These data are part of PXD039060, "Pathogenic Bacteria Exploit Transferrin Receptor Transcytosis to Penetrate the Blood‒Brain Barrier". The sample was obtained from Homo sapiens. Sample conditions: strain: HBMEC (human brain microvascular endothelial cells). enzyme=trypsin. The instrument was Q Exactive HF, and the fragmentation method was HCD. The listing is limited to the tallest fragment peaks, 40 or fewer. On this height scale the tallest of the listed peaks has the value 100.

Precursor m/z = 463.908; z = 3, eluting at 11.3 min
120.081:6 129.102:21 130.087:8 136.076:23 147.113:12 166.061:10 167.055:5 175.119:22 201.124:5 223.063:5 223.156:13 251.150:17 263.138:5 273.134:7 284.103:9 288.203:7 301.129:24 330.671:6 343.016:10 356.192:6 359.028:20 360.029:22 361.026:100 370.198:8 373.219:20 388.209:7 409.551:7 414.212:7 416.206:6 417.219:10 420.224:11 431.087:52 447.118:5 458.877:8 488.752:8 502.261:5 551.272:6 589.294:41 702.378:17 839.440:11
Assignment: YHIHHISEPTR
Certainty: almost certain, 99%
PTMs: none | Chemical formula: C62H92N20O17 | Calculated monoisotopic mass: 1388.6949 Da | Intensity explained: 38% | Cleavages seen: 9 of 10 | Protein: Tyrosine-protein phosphatase non-receptor type 13 (PTPN13, Q12923) | Position in protein: 1753-1763 | Organism: Homo sapiens
Ions assigned:
136.076  immonium Y
175.119  y1
273.134  a2
301.129  b2
356.192  y3-NH3
373.219  y3
388.209  internal HIH
409.551  y10^3
414.212  b3
420.224  y7^2
488.752  y8^2
502.261  y4
551.272  b4
589.294  y5
702.378  y6
839.440  y7